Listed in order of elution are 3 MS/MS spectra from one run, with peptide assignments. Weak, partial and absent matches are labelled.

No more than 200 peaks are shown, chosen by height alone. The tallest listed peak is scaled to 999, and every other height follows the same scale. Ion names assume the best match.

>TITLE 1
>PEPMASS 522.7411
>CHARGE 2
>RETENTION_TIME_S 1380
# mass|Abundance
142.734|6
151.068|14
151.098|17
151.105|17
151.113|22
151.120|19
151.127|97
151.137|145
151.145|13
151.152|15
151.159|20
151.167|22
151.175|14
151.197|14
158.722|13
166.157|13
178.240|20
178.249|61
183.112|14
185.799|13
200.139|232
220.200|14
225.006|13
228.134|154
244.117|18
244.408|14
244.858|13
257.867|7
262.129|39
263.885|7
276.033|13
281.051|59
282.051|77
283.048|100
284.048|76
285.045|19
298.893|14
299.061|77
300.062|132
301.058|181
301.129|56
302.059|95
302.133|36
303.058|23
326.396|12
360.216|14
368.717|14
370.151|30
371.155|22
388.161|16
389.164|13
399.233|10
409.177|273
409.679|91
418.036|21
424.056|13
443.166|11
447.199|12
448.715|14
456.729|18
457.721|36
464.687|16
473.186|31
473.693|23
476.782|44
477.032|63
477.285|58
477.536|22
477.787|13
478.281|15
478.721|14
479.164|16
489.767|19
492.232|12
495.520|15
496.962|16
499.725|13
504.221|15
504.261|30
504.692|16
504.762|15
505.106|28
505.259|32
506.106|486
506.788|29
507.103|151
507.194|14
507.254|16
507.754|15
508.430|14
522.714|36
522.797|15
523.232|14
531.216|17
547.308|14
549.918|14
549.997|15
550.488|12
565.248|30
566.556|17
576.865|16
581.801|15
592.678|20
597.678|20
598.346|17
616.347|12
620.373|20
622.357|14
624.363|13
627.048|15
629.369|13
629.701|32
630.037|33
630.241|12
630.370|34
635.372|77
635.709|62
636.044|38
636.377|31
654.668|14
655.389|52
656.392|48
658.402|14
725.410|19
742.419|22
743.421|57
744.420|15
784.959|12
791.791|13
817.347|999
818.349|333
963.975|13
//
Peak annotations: no assignments
First choice: unassigned
Precursor neutral mass: 1043.468 Da

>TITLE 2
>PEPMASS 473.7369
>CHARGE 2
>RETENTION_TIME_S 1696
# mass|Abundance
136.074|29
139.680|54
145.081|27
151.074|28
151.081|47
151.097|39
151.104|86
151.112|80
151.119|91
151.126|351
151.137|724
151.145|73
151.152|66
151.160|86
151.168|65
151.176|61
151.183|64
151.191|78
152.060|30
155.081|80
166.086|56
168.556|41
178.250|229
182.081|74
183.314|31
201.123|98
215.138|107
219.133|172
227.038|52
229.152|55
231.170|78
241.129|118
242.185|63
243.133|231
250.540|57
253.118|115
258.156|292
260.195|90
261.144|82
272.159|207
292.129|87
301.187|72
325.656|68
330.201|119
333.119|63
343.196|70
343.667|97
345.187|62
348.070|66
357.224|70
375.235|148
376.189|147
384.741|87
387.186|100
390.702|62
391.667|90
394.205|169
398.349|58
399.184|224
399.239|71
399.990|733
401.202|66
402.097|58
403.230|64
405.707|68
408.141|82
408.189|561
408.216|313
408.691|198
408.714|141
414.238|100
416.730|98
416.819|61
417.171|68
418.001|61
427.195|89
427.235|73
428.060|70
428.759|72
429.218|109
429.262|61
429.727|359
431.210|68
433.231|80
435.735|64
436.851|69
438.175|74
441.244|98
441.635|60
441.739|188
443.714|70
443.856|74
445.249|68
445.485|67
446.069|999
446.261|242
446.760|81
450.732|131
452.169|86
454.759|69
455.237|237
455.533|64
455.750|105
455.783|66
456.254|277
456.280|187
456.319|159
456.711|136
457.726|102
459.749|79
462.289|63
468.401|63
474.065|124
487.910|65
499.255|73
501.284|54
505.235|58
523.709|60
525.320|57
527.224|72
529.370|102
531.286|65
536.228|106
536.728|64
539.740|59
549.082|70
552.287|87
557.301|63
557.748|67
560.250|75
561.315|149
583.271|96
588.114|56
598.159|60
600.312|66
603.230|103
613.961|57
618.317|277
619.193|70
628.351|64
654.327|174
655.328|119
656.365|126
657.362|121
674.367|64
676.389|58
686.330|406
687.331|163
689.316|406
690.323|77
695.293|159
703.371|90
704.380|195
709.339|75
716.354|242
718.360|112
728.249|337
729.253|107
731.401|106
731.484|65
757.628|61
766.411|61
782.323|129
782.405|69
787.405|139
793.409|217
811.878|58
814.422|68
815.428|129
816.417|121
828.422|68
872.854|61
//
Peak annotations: no assignments
First choice: unassigned
Precursor neutral mass: 945.459 Da

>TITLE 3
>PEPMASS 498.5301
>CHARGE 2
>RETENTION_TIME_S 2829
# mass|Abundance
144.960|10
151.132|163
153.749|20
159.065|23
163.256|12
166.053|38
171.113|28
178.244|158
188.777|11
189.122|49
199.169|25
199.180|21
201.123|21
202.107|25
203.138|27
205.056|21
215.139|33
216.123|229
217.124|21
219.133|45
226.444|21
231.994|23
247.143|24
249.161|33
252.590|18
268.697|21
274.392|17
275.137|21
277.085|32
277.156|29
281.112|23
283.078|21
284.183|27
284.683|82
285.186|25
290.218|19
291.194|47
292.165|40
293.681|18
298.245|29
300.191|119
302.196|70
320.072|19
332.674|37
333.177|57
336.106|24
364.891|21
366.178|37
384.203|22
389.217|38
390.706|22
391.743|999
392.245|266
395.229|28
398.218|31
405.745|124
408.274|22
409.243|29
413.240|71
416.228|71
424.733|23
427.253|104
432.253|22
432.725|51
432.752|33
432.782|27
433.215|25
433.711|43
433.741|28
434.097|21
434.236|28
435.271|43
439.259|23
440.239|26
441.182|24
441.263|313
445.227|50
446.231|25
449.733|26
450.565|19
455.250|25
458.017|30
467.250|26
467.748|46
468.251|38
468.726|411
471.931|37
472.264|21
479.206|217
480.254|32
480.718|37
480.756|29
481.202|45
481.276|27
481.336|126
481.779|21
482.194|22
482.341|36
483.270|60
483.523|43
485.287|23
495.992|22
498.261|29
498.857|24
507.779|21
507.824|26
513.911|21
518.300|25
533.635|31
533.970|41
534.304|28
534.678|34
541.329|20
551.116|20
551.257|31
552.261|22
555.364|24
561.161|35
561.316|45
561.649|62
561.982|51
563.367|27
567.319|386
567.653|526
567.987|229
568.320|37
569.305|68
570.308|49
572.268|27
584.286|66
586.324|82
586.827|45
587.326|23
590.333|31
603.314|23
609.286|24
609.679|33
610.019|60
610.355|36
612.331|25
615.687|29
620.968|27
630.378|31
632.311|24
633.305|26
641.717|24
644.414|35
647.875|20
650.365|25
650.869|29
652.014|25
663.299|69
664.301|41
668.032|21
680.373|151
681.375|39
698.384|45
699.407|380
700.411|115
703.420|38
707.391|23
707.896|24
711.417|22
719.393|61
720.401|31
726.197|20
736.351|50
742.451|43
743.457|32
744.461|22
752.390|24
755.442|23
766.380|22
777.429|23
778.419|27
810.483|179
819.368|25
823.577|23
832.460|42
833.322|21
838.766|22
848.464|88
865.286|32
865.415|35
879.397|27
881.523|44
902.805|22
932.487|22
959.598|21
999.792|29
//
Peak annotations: no assignments
First choice: unassigned
Precursor neutral mass: 995.046 Da

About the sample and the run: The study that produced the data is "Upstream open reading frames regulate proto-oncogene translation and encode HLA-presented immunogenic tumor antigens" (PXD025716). The sample analysed here came from Homo sapiens. Experimental condition: material: CD34-enriched hematopoietic progenitor cells from mobilized blood; clinical group: benign (no hematological malignancy); extract: HLA class I peptides (W6/32 immunoaffinity); method: nano-LC-MS/MS, Orbitrap Fusion Lumos, CID, positive. Peptides analyzed as is, no protease digest. Fragmentation: CID.